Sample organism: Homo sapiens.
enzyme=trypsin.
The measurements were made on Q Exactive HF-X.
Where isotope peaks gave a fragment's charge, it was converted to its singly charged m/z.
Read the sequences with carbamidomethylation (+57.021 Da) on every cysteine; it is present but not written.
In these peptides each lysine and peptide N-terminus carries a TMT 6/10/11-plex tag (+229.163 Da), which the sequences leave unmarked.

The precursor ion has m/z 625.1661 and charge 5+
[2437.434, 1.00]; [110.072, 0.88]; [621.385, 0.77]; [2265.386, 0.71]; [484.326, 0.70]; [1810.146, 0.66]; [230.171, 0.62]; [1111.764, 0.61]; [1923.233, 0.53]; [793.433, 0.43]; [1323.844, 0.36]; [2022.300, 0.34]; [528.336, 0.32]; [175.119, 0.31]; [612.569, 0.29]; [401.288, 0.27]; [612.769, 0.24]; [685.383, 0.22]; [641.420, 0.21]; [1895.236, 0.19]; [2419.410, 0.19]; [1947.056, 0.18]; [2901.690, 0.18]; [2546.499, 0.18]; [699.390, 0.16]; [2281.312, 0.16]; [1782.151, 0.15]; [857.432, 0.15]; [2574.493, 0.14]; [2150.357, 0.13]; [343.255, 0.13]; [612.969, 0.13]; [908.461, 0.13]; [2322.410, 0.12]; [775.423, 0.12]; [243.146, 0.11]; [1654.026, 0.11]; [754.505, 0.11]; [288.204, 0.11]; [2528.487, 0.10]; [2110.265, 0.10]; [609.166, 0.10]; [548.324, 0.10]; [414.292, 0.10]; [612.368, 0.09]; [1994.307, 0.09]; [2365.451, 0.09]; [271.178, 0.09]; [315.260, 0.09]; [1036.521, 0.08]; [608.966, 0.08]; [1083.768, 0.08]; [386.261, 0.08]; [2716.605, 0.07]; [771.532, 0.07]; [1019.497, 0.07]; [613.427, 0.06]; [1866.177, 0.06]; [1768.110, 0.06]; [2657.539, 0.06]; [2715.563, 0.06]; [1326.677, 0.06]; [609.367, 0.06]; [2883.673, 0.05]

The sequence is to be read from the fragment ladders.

With m/z 625.1661 and charge 5+, the precursor has a neutral mass of 3120.794 Da.

The y series is read from the C-terminus and starts from water plus a proton (19.018):
y1 175.119: +156.101 = R
y2 288.204: +113.085 = L/I
y3 401.288: +113.084 = L/I
y4 548.324: +147.036 = M(+15.99)
y5 685.383: +137.059 = H
y7 857.432: +172.049 = a gap, perhaps D + G
Gap between the last y ion and the whole peptide (MH+): 2264.37 = residues left unassigned

Reading the b ions from the N-terminus, with a proton (1.007) as the start:
b1 343.255: +342.248 = L/I with the terminal +229.16
b2 414.292: +71.037 = A
b3 528.336: +114.044 = N
b4 641.420: +113.084 = L/I
b5 754.505: +113.085 = L/I
b6 1111.764: +357.259 = K(+229.16)
b8 1323.844: +212.080 = a gap, perhaps D + P
b10 1810.146: +486.302 = a gap, perhaps E + K(+229.16)
b11 1923.233: +113.087 = L/I
b12 2022.300: +99.067 = V
b13 2150.357: +128.057 = Q
b14 2265.386: +115.029 = D
b15 2322.410: +57.024 = G
b16 2437.434: +115.024 = D
b17 2574.493: +137.059 = H

So far the sequence reads LANLLK<212.080><486.302>LVQDGDHM[+15.9949]LLR, with masses in place of the unread parts. L is written for L/I.

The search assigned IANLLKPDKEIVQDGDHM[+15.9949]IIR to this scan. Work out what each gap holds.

PD weighs 212.080, for the gap of 212.080.
K[+229.1629]E weighs 486.300, for the gap of 486.302.
Total: 3120.794 Da calculated, 3120.794 Da from the precursor.

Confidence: confident
Annotated peaks: 110.07 is imm H, 175.12 is y1, 230.17 is intact tag, 271.18 is y2-NH3, 288.20 is y2, 315.26 is a1, 343.26 is b1, 401.29 is y3, 414.29 is b2, 484.33 is y4-CH4SO, 528.34 is b3, 548.32 is y4, 612.37 is precursor-CH4SO 5+, 612.57 is precursor-CH4SO 5+ M+1, 612.77 is precursor-CH4SO 5+ M+2, 612.97 is precursor-CH4SO 5+ M+3, 613.43 is a4, 621.39 is y5-CH4SO, 641.42 is b4, 685.38 is y5, 699.39 is int(PDKE), 754.51 is b5, 793.43 is y7-CH4SO, 857.43 is y7, 908.46 is y8-CH4SO, 1036.52 is y9-CH4SO, 1083.77 is a6, 1111.76 is b6, 1323.84 is b8, 1782.15 is a10, 1810.15 is b10, 1895.24 is a11, 1923.23 is b11, 1947.06 is y15-CH4SO, 1994.31 is a12, 2022.30 is b12, 2150.36 is b13, 2265.39 is b14, 2322.41 is b15, 2419.41 is b16-H2O, 2437.43 is b16, 2546.50 is a17, 2574.49 is b17, 2657.54 is b18-CH4SO, 2715.56 is y20-CH4SO